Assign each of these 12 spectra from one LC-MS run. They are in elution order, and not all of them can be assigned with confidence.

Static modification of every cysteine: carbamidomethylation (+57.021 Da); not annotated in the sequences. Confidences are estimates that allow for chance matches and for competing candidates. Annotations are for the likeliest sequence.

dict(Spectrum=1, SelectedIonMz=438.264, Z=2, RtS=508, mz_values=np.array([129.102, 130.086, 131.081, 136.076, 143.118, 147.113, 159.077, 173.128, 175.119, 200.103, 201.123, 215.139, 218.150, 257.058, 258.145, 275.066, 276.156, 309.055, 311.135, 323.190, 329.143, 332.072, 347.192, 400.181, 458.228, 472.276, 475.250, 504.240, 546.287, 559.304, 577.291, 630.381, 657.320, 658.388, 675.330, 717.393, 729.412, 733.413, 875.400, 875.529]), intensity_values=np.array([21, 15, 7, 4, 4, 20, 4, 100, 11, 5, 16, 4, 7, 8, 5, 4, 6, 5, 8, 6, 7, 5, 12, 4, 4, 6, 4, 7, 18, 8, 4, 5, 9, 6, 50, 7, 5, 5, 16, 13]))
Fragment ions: 129.102: y1-18, 130.086: y1-17, 147.113: y1, 201.123: y2-17, 218.150: y2, 472.276: b4, 559.304: b5, 630.381: a6, 658.388: b6, 729.412: b7, 733.413: y7
Interpretation: K(me)TLDSVAK
Conf.: high, 90%
Other possibilities: none
Modified residues: methylation on K1 | Elemental formula: C38H70N10O13 | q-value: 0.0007 | Precursor neutral mass: 874.513 Da | Residues whose order the peaks leave open: T2-D4

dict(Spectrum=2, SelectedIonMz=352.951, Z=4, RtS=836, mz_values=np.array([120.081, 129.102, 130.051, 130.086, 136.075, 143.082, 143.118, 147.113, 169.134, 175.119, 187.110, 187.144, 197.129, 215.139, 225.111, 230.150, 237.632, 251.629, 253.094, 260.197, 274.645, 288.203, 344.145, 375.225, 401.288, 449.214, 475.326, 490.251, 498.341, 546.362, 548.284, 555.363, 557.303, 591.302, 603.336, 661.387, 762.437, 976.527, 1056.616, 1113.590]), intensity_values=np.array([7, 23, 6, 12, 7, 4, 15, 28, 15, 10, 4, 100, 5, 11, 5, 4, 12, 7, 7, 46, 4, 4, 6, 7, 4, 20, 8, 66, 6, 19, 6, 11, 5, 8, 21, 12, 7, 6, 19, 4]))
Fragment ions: 129.102: y1-18, 130.086: y1-17, 147.113: y1, 169.134: a2, 197.129: b2, 274.645: b5^2, 449.214: internal PVHD, 475.326: y4, 546.362: y5, 548.284: b5, 557.303: y10^2, 661.387: y6, 762.437: y7, 976.527: y9, 1113.590: y10
Interpretation: VPVHDVTDASK(me)VK
Conf.: low, 55%
Other possibilities: VPVHDVTDASKVK(me) (very low, 5%); something unlisted (low, 40%)
The doubt is over which residue is modified.
Precursor neutral mass: 1407.775 Da

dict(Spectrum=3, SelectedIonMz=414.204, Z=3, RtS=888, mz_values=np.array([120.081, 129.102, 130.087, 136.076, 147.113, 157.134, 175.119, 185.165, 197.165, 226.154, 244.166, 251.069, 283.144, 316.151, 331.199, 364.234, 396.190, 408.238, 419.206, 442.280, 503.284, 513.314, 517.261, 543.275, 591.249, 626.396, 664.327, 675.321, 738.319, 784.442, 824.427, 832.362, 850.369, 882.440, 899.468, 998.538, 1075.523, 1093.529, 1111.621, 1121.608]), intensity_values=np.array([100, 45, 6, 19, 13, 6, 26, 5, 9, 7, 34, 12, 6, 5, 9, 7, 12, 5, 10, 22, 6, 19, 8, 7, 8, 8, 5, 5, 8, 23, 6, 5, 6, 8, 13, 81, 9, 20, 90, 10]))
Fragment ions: 120.081: Imm-F, 129.102: y1-18, 130.087: y1-17, 147.113: y1, 226.154: y2-18, 244.166: y2, 331.199: y3, 419.206: internal FRN(deam), 503.284: y5, 675.321: y7, 738.319: b6, 1075.523: y10-18, 1093.529: y10
Interpretation: FFRN(deam)GDTASPK
Conf.: high, 95%
Other possibilities: none
Modified residues: deamidation on N4 | Elemental formula: C55H81N15O18 | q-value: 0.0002 | Precursor neutral mass: 1239.590 Da | Residues whose order the peaks leave open: F2-N4, G5-D6, T7-A8

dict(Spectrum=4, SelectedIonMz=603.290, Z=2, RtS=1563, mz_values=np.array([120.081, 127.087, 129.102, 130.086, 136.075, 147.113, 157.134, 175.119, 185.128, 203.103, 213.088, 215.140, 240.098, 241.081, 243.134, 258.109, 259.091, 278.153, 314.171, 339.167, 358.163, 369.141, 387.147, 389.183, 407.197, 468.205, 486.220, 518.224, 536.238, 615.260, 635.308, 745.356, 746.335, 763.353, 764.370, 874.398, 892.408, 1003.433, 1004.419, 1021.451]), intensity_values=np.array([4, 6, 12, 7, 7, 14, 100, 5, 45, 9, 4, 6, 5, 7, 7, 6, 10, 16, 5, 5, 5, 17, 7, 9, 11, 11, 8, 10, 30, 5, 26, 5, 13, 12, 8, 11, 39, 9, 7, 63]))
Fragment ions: 129.102: y1-18, 130.086: y1-17, 147.113: y1, 157.134: a2, 185.128: b2, 215.140: internal LE-28, 241.081: internal EQ(deam)-18, 243.134: internal LE, 258.109: internal Q(deam)Q, 259.091: internal EQ(deam), 278.153: y2, 314.171: b3, 358.163: internal VEE, 389.183: y3-18, 407.197: y3, 486.220: internal EQ(deam)QV, 518.224: y4-18, 536.238: y4, 635.308: y5, 745.356: y6-18, 746.335: y6-17, 874.398: y7-18, 892.408: y7, 1003.433: y8-18, 1004.419: y8-17, 1021.451: y8
Interpretation: ALEQ(deam)QVEEMK
Conf.: very high, 99%
Other possibilities: none
Modified residues: deamidation on Q4 | Elemental formula: C50H84N12O20S | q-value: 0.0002 | Precursor neutral mass: 1204.565 Da | Residues whose order the peaks leave open: A1-L2, Q4-Q5

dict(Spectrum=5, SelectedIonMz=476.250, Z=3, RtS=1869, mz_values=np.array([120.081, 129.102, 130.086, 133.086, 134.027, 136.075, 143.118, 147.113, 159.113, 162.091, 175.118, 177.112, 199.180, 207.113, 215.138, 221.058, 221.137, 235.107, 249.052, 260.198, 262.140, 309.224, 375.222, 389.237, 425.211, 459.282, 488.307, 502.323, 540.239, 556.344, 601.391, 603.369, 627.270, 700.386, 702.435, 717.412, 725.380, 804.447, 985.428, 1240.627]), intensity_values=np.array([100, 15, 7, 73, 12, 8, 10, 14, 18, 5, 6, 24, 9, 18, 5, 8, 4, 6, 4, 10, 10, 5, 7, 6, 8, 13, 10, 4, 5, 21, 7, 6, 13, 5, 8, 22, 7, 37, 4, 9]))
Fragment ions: 120.081: Imm-F, 136.075: Imm-Y, 159.113: a2, 175.118: y1, 425.211: y3, 540.239: y4, 556.344: b6, 627.270: y5, 985.428: y9, 1240.627: y11
Interpretation: SVLK(me)GGPFSDSYR
Conf.: moderate, 70%
Other possibilities: something unlisted (very low, 30%)
Precursor neutral mass: 1425.728 Da

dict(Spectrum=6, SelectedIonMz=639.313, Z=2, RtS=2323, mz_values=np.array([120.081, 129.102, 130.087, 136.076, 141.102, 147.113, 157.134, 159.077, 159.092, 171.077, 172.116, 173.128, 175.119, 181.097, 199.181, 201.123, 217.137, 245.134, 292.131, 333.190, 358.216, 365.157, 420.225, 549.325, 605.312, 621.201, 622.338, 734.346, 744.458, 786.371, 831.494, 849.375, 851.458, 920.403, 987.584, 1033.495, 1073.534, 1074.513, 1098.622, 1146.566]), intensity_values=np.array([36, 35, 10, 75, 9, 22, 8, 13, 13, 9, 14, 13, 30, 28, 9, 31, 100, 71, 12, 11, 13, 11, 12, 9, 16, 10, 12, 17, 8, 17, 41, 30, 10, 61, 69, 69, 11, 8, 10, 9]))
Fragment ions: 129.102: y1-18, 130.087: y1-17, 147.113: y1, 159.092: Imm-W, 217.137: a2, 245.134: b2, 333.190: y2, 358.216: b3, 420.225: y3, 605.312: y5, 734.346: y6, 849.375: y7, 920.403: y8, 1033.495: y9, 1146.566: y10
Interpretation: MLLADQ(deam)GQSWK
Conf.: high, 95%
Other possibilities: none
Modified residues: deamidation on Q6 | Elemental formula: C56H88N14O18S | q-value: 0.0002 | Precursor neutral mass: 1276.611 Da | Residues whose order the peaks leave open: G7-Q8

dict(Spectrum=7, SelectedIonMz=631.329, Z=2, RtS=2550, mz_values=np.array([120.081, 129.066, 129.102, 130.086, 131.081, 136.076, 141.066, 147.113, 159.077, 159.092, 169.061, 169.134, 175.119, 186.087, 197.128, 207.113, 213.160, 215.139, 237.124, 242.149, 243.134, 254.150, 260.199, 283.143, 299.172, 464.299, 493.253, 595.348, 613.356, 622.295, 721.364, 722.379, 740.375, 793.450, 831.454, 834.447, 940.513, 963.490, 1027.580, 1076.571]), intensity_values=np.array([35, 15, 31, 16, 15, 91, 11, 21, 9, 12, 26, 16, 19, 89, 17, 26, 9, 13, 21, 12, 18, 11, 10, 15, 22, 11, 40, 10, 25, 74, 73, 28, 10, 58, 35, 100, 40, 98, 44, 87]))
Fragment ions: 120.081: Imm-F, 169.061: b2-17, 175.119: y1, 186.087: b2, 213.160: internal LV, 215.139: internal LQ(deam)-28, 242.149: internal QL, 243.134: internal LQ(deam), 299.172: b3, 493.253: y4, 622.295: y5, 721.364: y6, 834.447: y7, 963.490: y8, 1076.571: y9
Interpretation: GQLQ(deam)LVEGNFR
Conf.: very high, 99%
Other possibilities: none
Modified residues: deamidation on Q4 | Elemental formula: C55H88N16O18 | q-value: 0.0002 | Precursor neutral mass: 1260.643 Da | Residues whose order the peaks leave open: G1-Q2, G8-F10

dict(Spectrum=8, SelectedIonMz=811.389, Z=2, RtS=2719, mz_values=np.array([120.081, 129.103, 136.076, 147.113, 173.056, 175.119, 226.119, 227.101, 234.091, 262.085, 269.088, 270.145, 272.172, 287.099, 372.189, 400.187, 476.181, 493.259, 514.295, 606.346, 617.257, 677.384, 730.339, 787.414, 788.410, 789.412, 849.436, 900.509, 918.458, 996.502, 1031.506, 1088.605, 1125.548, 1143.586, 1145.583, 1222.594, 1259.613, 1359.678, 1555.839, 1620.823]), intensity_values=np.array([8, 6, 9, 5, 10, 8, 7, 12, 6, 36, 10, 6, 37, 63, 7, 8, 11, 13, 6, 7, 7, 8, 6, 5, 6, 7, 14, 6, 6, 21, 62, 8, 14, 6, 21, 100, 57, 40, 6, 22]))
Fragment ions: 120.081: Imm-F, 129.103: y1-18, 147.113: y1, 173.056: b2, 227.101: internal PE, 269.088: b3-18, 287.099: b3, 372.189: a4, 400.187: b4, 493.259: y5, 606.346: y6, 617.257: internal PEFGDA, 677.384: y7, 849.436: y9, 996.502: y10, 1125.548: y11, 1222.594: y12
Interpretation: N(deam)GNLPEFGDAISTASK
Conf.: high, 95%
Other possibilities: none
Modified residues: deamidation on N1 | Elemental formula: C69H108N18O27 | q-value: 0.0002 | Precursor neutral mass: 1620.763 Da | Residues whose order the peaks leave open: N1-G2, G8-D9, S12-S15

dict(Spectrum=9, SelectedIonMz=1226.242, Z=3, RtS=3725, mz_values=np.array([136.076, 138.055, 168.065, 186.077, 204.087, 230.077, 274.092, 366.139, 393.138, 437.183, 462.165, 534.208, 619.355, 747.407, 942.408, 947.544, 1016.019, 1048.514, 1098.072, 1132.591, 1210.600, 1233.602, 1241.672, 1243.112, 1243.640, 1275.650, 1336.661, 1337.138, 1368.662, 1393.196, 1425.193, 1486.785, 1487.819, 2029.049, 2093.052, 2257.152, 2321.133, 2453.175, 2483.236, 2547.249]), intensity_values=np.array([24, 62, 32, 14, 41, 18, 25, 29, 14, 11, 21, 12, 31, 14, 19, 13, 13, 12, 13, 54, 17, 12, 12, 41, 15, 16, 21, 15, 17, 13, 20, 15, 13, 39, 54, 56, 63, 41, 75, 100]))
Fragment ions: 136.076: Imm-Y, 230.077: b2, 393.138: b3, 437.183: internal SYW, 462.165: b4-18, 619.355: y5, 747.407: y6, 942.408: b7, 947.544: y8, 1132.591: y10, 2029.049: y18-64, 2093.052: y18, 2257.152: y20-64, 2321.133: y20, 2483.236: y22-64, 2547.249: y22
Interpretation: NDYSYWLSTPEPMP(ox)M(ox)SM(ox)QPLKGQSIQPFISR
Conf.: very low, 10%
Other possibilities: NDYSYWLSTPEPMPM(ox)SM(ox)QP(ox)LKGQSIQPFISR (very low, 10%); NDYSYWLSTPEPMP(ox)MSM(ox)QP(ox)LKGQSIQPFISR (very low, 10%); something unlisted (moderate, 70%)
The doubt is over which residue is modified.
Precursor neutral mass: 3675.704 Da

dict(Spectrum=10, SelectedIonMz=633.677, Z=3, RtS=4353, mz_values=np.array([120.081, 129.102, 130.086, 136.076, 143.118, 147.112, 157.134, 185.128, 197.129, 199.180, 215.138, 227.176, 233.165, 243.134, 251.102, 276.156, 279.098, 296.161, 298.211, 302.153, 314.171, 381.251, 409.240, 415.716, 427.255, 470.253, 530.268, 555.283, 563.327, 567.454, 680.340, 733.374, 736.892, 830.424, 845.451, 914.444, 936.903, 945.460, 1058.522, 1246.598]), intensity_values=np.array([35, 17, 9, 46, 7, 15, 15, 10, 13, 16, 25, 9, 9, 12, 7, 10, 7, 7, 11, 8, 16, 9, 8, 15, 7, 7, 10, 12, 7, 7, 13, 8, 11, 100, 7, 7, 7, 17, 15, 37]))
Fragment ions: 129.102: y1-18, 130.086: y1-17, 147.112: y1, 157.134: internal LA-28, 185.128: internal LA, 199.180: internal IL-28, 215.138: a2, 227.176: internal IL, 243.134: b2, 276.156: y2, 296.161: b3-18, 298.211: internal LAI, 302.153: internal LGM, 314.171: b3, 409.240: b4-18, 415.716: y7^2, 427.255: b4, 680.340: y12^2, 733.374: y6, 736.892: y13^2, 830.424: y7, 945.460: y8, 1246.598: y11
Interpretation: ELAILLGMLDPAEK(me)DEK
Conf.: low, 60%
Other possibilities: ELAILLGMLDPAE(me)KDEK (very low, 15%); ELAILLGMLDPAEKD(me)EK (very low, 10%)
The doubt is over which residue is modified.
Precursor neutral mass: 1898.009 Da

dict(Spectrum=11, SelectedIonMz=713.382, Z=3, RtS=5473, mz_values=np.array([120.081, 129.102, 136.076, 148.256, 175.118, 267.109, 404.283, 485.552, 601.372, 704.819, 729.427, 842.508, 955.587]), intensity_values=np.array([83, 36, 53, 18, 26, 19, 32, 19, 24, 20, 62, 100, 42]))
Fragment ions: 120.081: Imm-F, 136.076: Imm-Y, 175.118: y1, 601.372: y5, 729.427: y6, 842.508: y7, 955.587: y8
Interpretation: GSQAGDVYSFGIILQEIALR picked at isotope +1
Conf.: high, 90%
Other possibilities: none
Modified residues: none | Elemental formula: C96H153N25O30 | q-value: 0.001 | Precursor neutral mass: 2137.124 Da (M+1 peak) | Residues whose order the peaks leave open: G1-I12, E16-L19

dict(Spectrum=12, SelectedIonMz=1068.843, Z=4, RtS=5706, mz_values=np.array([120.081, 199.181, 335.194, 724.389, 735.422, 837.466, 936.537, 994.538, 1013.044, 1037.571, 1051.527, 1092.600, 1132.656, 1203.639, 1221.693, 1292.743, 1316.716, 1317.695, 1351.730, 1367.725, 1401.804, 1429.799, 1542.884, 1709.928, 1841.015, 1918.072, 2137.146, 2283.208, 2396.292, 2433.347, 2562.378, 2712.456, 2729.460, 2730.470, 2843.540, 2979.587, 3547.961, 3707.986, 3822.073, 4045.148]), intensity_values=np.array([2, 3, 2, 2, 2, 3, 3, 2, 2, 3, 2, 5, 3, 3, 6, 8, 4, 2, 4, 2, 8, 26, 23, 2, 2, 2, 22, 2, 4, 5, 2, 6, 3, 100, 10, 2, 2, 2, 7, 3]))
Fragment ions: 120.081: Imm-F, 199.181: a2, 335.194: y3, 724.389: b6, 735.422: y7, 837.466: b7, 936.537: b8, 1037.571: b9, 1132.656: b10-18, 1221.693: b11, 1292.743: b12, 1316.716: b25-18^2, 1401.804: a13, 1429.799: b13, 1542.884: b14, 1709.928: y33-17^2, 1918.072: y18, 2433.347: y23, 2562.378: y24, 2712.456: y26-18, 2730.470: y26, 2843.540: y27, 3707.986: b35-18, 3822.073: y36
Interpretation: LLSHCLLVTLAAHLPAEFTPAVHASLDK(me)FLASVSTVLTSK
Conf.: very low, 25%
Other possibilities: LLSHCLLVTLAAHLPAEFTPAVHASLD(me)KFLASVSTVLTSK (very low, 5%); something unlisted (moderate, 70%)
The doubt is over which residue is modified.
Precursor neutral mass: 4271.343 Da

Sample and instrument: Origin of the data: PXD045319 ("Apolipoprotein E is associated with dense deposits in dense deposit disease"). The origin of the sample is Homo sapiens. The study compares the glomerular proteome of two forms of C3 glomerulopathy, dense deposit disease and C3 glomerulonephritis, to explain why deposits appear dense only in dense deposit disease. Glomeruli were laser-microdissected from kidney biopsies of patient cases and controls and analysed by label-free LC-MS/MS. Experimental condition: material: laser-microdissected glomeruli (FFPE kidney biopsy). Peptides were generated by digestion with trypsin.